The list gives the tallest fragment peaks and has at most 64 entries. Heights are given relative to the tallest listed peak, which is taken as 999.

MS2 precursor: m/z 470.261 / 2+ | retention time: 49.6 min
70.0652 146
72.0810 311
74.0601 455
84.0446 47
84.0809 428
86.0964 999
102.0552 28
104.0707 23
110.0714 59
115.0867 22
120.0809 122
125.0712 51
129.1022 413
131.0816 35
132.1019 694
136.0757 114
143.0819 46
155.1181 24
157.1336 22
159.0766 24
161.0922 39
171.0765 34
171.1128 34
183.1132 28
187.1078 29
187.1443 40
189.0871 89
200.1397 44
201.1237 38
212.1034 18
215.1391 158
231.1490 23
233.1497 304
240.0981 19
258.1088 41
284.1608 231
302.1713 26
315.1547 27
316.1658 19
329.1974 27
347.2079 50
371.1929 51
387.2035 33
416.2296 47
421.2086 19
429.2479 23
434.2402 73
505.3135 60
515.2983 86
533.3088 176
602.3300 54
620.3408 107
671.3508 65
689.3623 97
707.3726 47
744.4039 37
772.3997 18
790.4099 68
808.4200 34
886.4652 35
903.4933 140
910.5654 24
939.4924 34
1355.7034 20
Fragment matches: 132.1019 = y1 +L, 233.1497 = y2 +T, 200.1397 = b2 +KA, 347.2079 = b3 +F, 434.2402 = b4 +S, 533.3088 = b5 +V, 620.3408 = b6 +S, 707.3726 = b7 +S, 808.4200 = b8 +T, 215.1391 = y2-18, 302.1713 = y3-18, 183.1132 = b2-17, 329.1974 = b3-18, 416.2296 = b4-18, 515.2983 = b5-18, 602.3300 = b6-18, 689.3623 = b7-18, 790.4099 = b8-18, 505.3135 = a5, 161.0922 = int. ST-28, 171.0765 = int. ST-18, 187.1078 = int. SV, 189.0871 = int. ST, 421.2086 = int. FSVS, 72.0810 = Imm-V, 74.0601 = Imm-T, 84.0809 = Imm-K-17, 86.0964 = Imm-L/I, 120.0809 = Imm-F
Proposed peptide: KAFSVSSTL
Reliability: secure, 99%
PTMs: none; Molecular formula: C42H70N10O14; Theoretical neutral mass: 938.5073 Da; Explained intensity: 70%; Cleavages seen: 7 of 8; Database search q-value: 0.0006; Observed mass: 938.507 Da

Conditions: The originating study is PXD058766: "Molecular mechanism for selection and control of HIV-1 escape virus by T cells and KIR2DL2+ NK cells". Species listed for the study: Homo sapiens and Human immunodeficiency virus 1. The sample: strain: CD4.221-C*12:02; material: B lymphoblastoid cells; treatment: HIV-1 NL4-3 PolV472A infection; genotype: virus Pol V472A mutant; time: 3 days post infection; extract: HLA class I peptides (W6/32 immunoprecipitation); fraction: even fraction pool. A protease was not used on the sample before the peptides were measured. Acquisition was done on Q Exactive HF.